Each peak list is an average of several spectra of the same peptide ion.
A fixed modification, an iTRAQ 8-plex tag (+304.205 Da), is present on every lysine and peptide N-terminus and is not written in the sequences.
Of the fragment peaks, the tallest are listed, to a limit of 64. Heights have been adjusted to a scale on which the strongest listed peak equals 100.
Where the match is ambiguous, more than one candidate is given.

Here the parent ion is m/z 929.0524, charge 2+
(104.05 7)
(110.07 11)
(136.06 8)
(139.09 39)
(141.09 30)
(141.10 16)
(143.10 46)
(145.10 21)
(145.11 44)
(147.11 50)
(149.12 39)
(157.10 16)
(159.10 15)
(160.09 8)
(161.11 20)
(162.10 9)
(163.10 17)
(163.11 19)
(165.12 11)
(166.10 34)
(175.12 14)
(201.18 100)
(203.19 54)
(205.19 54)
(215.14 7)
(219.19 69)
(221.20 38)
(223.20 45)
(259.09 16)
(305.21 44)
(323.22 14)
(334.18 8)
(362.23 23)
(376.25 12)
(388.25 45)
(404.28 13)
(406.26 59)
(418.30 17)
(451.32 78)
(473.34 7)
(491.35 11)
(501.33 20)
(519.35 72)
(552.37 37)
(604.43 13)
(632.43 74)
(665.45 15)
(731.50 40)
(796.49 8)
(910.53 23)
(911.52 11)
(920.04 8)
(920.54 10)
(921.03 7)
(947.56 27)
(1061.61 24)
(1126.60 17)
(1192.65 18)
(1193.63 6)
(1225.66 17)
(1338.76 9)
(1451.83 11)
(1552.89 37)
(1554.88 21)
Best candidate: TLIVTDNMLTK (prob. 0.99)
Monoisotopic mass: 1856.0902 Da | From protein: Probable alcohol dehydrogenase (yiaY, P37686)
Fragment matches:
(104.05 7) <imm. M>
(110.07 11) <unassigned>
(136.06 8) <unassigned>
(139.09 39) <unassigned>
(141.09 30) <unassigned>
(141.10 16) <unassigned>
(143.10 46) <unassigned>
(145.10 21) <unassigned>
(145.11 44) <unassigned>
(147.11 50) <unassigned>
(149.12 39) <unassigned>
(157.10 16) <unassigned>
(159.10 15) <unassigned>
(160.09 8) <unassigned>
(161.11 20) <unassigned>
(162.10 9) <unassigned>
(163.10 17) <unassigned>
(163.11 19) <unassigned>
(165.12 11) <unassigned>
(166.10 34) <unassigned>
(175.12 14) <unassigned>
(201.18 100) <unassigned>
(203.19 54) <unassigned>
(205.19 54) <unassigned>
(215.14 7) <unassigned>
(219.19 69) <unassigned>
(221.20 38) <unassigned>
(223.20 45) <unassigned>
(259.09 16) <unassigned>
(305.21 44) <cleaved tag>
(323.22 14) <unassigned>
(334.18 8) <unassigned>
(362.23 23) <unassigned>
(376.25 12) <unassigned>
(388.25 45) <unassigned>
(404.28 13) <unassigned>
(406.26 59) <b_1>
(418.30 17) <unassigned>
(451.32 78) <y_1>
(473.34 7) <unassigned>
(491.35 11) <a_2>
(501.33 20) <b_2-H2O>
(519.35 72) <b_2>
(552.37 37) <y_2>
(604.43 13) <a_3>
(632.43 74) <b_3>
(665.45 15) <y_3>
(731.50 40) <b_4>
(796.49 8) <y_4>
(910.53 23) <y_5>
(911.52 11) <unassigned>
(920.04 8) <parent-H2O++>
(920.54 10) <parent-NH3++>
(921.03 7) <parent-NH3++ M+1>
(947.56 27) <b_6>
(1061.61 24) <b_7>
(1126.60 17) <y_7>
(1192.65 18) <b_8>
(1193.63 6) <b_8 M+1>
(1225.66 17) <y_8>
(1338.76 9) <y_9>
(1451.83 11) <y_10>
(1552.89 37) <unassigned>
(1554.88 21) <unassigned>

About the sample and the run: Species: Escherichia coli. These are HCD spectra.